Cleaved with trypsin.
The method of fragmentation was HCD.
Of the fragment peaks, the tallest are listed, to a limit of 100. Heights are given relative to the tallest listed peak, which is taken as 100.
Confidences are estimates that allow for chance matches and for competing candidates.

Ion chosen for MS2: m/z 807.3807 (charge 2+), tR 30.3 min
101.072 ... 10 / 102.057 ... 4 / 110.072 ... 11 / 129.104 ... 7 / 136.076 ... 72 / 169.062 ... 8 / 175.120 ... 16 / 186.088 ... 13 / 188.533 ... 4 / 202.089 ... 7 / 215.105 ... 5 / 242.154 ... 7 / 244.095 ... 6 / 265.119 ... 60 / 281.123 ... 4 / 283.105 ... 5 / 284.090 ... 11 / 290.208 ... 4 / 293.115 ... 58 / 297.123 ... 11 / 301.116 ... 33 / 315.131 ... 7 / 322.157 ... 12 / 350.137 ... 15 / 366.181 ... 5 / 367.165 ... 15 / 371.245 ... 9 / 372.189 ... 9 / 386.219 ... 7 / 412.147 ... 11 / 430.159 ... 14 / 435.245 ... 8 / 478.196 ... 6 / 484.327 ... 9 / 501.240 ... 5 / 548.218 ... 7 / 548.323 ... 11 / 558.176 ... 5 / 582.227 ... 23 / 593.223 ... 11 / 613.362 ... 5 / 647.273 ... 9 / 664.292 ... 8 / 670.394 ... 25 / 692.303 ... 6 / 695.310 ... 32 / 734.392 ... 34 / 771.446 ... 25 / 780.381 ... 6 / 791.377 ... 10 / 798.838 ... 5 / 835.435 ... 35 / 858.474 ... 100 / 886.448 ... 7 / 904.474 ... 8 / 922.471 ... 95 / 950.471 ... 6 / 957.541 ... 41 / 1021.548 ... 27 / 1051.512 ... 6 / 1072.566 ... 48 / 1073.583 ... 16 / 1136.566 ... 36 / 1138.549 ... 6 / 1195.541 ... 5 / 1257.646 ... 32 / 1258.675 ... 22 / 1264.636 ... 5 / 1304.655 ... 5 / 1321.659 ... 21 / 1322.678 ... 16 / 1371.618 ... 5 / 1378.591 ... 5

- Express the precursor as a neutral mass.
  It comes to 1612.747 Da, via (m/z − 1.00728) × 2.

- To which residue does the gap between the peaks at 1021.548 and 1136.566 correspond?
  Gap of 115.018 observed, consistent with residue mass 115.027 for aspartate (D).

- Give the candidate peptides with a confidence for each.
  {"YEGQDVSTGEIIM[+15.9949]R": 0.99}

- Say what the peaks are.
  m/z 101.07: imm(Q)
m/z 102.06: imm(E)
m/z 136.08: imm(Y)
m/z 175.12: y1
m/z 186.09: int GQ
m/z 215.11: int DV
m/z 244.10: int QD
m/z 265.12: a2
m/z 293.12: b2
m/z 297.12: int EGQ-H2O
m/z 301.12: int GQD
m/z 315.13: int EGQ
m/z 322.16: y2
m/z 350.14: b3
m/z 371.25: y3-CH4SO
m/z 430.16: int EGQD
m/z 435.25: y3
m/z 478.20: b4
m/z 484.33: y4-CH4SO
m/z 548.32: y4
m/z 593.22: b5
m/z 670.39: y6-CH4SO
m/z 734.39: y6
m/z 771.45: y7-CH4SO
m/z 835.44: y7
m/z 858.47: y8-CH4SO
m/z 922.47: y8
m/z 957.54: y9-CH4SO
m/z 1021.55: y9
m/z 1072.57: y10-CH4SO
m/z 1136.57: y10
m/z 1257.65: y12-CH4SO
m/z 1264.64: y11
m/z 1321.66: y12